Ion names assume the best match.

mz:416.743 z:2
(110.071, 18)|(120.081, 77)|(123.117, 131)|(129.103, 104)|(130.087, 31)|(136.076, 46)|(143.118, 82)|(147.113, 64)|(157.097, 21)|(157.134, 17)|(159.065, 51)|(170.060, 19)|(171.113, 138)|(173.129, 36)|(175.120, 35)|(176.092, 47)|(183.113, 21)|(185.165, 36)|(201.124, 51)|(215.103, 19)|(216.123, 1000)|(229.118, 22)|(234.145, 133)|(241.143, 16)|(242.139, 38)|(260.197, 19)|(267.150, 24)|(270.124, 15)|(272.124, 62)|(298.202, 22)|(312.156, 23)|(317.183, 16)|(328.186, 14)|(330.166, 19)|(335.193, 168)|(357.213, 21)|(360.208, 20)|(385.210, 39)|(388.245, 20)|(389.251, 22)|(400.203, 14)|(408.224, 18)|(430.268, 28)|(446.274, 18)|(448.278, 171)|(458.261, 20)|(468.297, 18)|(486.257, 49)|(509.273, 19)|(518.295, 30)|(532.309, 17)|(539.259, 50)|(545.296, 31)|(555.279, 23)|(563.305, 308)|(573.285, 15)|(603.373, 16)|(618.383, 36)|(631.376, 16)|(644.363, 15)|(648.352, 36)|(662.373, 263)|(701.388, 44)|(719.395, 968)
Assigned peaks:
mz,ion
147.113,y1
234.145,y2
335.193,y3
448.278,y4
563.305,y5
662.373,y6
719.395,y7
171.113,b2
385.210,b4
129.103,y1-H2O
130.087,y1-NH3
317.183,y3-H2O
430.268,y4-H2O
545.296,y5-H2O
644.363,y6-H2O
701.388,y7-H2O
143.118,a2
357.213,a4
157.097,int GV
201.124,int DL-CO
215.103,int VD
229.118,int DL
272.124,int GVD
312.156,int DLT-H2O
328.186,int VDL
330.166,int DLT
Suggested sequence: LGVDLTSK (99%)
PTMs: none
Elemental formula: C36H65N9O13
Theoretical neutral mass: 831.4702 Da
Protein: Electron transfer flavoprotein subunit beta (ETFB, P38117)
Position in protein: 214-221
Measured neutral mass: 831.471 Da
Order not shown by the fragments: none

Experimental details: Sample: Homo sapiens. The fragmentation method was HCD.